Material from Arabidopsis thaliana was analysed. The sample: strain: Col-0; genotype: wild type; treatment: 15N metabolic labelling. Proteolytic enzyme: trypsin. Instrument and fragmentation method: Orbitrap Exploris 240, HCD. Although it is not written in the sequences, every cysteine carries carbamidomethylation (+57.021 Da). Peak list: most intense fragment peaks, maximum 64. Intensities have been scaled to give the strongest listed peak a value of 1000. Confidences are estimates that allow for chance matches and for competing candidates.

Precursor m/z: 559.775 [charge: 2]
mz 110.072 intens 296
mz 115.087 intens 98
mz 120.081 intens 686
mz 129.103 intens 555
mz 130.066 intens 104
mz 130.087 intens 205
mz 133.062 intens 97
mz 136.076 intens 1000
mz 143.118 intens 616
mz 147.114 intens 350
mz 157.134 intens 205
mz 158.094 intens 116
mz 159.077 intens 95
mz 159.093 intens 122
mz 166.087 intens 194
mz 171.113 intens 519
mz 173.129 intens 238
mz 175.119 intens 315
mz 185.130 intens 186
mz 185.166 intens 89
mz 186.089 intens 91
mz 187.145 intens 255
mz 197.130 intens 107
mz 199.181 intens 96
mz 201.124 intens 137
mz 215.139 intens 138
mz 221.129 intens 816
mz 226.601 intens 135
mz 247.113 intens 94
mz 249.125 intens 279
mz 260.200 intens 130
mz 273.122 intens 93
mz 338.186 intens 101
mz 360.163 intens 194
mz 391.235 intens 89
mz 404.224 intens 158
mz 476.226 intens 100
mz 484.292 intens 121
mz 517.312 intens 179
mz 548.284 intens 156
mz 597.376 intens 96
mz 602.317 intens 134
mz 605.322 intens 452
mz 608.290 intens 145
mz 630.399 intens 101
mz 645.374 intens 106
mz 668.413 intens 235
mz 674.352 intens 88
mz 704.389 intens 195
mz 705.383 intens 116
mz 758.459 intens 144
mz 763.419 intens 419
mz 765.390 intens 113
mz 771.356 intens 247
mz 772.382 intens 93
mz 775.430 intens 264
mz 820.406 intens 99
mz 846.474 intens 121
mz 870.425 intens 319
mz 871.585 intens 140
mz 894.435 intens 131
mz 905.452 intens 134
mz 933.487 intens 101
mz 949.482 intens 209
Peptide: TFVYMCGLK 99%
Elemental formula: C51H79N11O13S2 | Calculated monoisotopic mass: 1117.5300 Da | Matched intensity: 34% | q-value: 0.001 | Cleavage: one end was not made by the enzyme | Residues whose order the peaks leave open: T1-F2, M5-G7
Peak labels: {"F immonium": 120.081, "y1-H2O": 129.103, "y1-NH3": 130.087, "Y immonium": 136.076, "y1": 147.114, "a2": 221.129, "b2": 249.125, "y2": 260.200, "y5": 608.290, "y6": 771.356, "y7": 870.425}